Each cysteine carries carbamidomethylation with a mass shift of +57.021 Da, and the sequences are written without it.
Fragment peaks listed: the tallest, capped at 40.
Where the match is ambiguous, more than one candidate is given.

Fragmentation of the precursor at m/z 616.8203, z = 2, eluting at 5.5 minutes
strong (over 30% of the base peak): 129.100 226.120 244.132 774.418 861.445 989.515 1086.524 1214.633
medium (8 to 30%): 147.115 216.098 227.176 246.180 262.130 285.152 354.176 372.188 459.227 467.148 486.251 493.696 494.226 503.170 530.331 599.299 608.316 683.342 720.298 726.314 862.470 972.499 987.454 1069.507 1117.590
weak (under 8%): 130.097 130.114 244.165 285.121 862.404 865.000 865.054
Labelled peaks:
147.115,y(1)
216.098,int QS
226.120,b(2)-H2O
244.132,b(2)
246.180,y(2)
354.176,b(3)-H2O
372.188,b(3)
459.227,b(4)
486.251,y(9)-H2O^2+
494.226,b(9)^2+
608.316,prec-NH3^2+
720.298,b(6)
774.418,y(7)
861.445,y(8)
972.499,y(9)-NH3
987.454,b(9)
989.515,y(9)
1069.507,b(10)-NH3
1086.524,b(10)
1117.590,y(10)
What it could be:
1. DKQSCTPVAVK 99%
Modifications: only the fixed ones; Calculated mass: 1231.6231 Da; Precursor mass error: +2.4 ppm; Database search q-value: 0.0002; Residues whose order the peaks leave open: C5-T6, P7-A9

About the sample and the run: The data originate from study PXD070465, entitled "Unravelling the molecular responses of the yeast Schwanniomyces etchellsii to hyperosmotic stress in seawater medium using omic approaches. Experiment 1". Sample conditions: organism: Schwanniomyces etchellsii; strain: CECT 11406; material: yeast cells. Proteins were subjected to digestion with trypsin. Data were collected on TripleTOF 6600+.